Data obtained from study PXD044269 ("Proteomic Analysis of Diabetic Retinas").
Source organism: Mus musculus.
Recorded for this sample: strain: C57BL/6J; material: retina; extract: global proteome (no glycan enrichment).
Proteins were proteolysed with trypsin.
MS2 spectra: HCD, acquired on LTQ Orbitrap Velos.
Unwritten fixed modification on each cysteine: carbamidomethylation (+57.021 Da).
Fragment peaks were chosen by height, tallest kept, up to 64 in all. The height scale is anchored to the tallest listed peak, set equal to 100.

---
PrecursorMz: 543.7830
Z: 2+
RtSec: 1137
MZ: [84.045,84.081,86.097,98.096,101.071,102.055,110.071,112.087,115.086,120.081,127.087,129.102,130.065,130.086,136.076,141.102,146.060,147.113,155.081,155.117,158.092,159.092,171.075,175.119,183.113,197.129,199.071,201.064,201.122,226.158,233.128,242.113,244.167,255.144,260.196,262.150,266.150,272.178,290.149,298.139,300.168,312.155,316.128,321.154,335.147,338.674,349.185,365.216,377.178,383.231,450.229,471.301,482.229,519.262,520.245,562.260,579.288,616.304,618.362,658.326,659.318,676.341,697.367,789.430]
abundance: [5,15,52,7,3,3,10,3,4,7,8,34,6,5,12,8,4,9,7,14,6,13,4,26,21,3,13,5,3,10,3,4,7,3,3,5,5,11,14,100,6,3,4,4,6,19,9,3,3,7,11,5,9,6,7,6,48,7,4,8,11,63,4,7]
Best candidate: (+26)-VGDLPPGSYR
Posterior probability: 90%
Modified residues: an acetaldehyde adduct on the N-terminus | Calculated monoisotopic mass: 1085.5506 Da | Precursor mass error: +0.8 ppm | Source protein: Beta-crystallin B1 (Crybb1, Q9WVJ5) | Species: Mus musculus | Residues whose order the peaks leave open: V1-G2, P6-Y9
Ions assigned: 175.119 -> y1 | 579.288 -> y5 | 290.149 -> y5^2 | 676.341 -> y6 | 338.674 -> y6^2 | 789.430 -> y7 | 183.113 -> b2 | 298.139 -> b3 | 158.092 -> y1-NH3 | 321.154 -> y2-NH3 | 562.260 -> y5-NH3 | 658.326 -> y6-H2O | 659.318 -> y6-NH3 | 98.096 -> a1 | 155.117 -> a2 | 127.087 -> internal-PG-CO | 155.081 -> internal-PG | 242.113 -> internal-PGS | 365.216 -> internal-LPPG | 86.097 -> imm L/I | 112.087 -> imm R-NH3 | 136.076 -> imm Y